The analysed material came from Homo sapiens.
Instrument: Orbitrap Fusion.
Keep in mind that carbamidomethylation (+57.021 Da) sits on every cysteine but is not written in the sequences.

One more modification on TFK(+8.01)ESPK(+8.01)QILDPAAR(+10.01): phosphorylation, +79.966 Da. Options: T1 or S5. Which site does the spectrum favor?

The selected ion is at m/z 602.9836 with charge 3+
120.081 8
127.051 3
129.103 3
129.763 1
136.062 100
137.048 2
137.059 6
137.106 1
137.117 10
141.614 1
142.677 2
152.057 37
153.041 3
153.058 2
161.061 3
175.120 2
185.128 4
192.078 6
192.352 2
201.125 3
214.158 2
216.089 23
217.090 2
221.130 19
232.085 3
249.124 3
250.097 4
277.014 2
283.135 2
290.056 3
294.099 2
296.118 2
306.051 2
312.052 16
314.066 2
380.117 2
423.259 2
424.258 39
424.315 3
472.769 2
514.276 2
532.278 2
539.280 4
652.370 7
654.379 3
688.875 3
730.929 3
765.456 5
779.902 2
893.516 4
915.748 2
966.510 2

Supporting ion data: b2 at 249.124, b4 at 514.276 and y13 2+ at 779.902. Fit: S5, not T1. S5 is the modified position, so the peptide reads TFK(+8.01)ES(+79.97)PK(+8.01)QILDPAAR(+10.01).

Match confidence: confident, 99%
Fragment matches:
- 120.08: immonium F
- 185.13: y1
- 221.13: a2
- 249.12: b2
- 424.26: y4
- 472.77: b8-H3PO4 2+
- 514.28: b4
- 539.28: y5
- 652.37: y6
- 730.93: y13-H3PO4 2+
- 765.46: y7
- 779.90: y13 2+
- 893.52: y8